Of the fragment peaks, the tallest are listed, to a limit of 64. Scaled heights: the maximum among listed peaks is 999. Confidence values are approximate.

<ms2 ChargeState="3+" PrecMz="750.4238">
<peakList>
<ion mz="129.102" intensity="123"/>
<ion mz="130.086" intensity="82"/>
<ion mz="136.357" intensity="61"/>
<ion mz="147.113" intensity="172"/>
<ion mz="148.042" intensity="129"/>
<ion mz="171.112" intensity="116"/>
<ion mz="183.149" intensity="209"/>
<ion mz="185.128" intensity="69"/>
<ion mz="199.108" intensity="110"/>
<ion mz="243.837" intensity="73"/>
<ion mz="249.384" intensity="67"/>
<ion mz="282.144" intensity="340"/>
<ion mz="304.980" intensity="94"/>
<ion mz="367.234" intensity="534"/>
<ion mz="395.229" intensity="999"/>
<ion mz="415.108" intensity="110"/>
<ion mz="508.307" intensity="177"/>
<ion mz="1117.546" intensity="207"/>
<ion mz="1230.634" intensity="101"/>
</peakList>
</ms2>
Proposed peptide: (-17.03)-QVALLVPTTILAQQHYETIK (very likely, 90%)
Formula: C104H169N25O30
Monoisotopic mass: 2248.2467 Da
Precursor error: +1.3 ppm
Cleavages seen: 6 of 19
Taxon: Bacillus subtilis
Ion assignments:
395.229  b4
367.234  a4
282.144  b3
1117.546  y9
508.307  b5
147.113  y1
129.102  y1-18
171.112  internal VA
199.108  internal PT
1230.634  y10
130.086  y1-17
185.128  internal AL

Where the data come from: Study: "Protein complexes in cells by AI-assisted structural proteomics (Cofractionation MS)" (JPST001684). Species sampled: Bacillus subtilis subsp. subtilis str. 168. B. subtilis 168 cells crosslinked in cell with DSSO or untreated, lysed, native size-exclusion co-fractionation, trypsin digestion, C18 cleanup; label-free LC-MS/MS on Q Exactive HF with Ultimate 3000, 90 min gradient; MaxQuant peak lists. Conditions of this sample: strain: 168. Proteolysis was carried out with trypsin.